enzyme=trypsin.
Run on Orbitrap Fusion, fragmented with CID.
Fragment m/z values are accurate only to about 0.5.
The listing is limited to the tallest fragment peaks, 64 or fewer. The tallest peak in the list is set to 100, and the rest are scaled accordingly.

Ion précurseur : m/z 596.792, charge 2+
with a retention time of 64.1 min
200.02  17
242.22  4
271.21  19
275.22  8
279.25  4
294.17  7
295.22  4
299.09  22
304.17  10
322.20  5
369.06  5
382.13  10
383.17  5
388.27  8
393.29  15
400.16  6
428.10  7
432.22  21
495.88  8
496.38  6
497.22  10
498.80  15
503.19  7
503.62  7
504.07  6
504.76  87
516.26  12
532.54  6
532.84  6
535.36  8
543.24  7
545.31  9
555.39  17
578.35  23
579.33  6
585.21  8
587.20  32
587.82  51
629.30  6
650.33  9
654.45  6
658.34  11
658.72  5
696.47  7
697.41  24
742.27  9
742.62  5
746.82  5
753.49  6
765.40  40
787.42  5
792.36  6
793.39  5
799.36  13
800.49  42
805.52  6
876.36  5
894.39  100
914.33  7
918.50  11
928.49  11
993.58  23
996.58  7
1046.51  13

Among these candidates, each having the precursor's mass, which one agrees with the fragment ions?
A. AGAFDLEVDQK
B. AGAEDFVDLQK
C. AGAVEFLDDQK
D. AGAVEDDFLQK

Answer: D
b and y ions that find a matching peak: 7 for A, 10 for B, 13 for C and 18 for D.

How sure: 99%
Annotation: 275.22 = y2+; 388.27 = y3+; 535.36 = y4+; 650.33 = y5+; 765.40 = y6+; 894.39 = y7+; 993.58 = y8+; 497.22 = y8++; 532.84 = y9++; 200.02 = b3+; 299.09 = b4+; 428.10 = b5+; 543.24 = b6+; 658.34 = b7+; 805.52 = b8+; 918.50 = b9+; 1046.51 = b10+; 876.36 = y7-H2O+; 787.42 = b8-H2O+; 271.21 = a4+; 587.82 = precursor-H2O++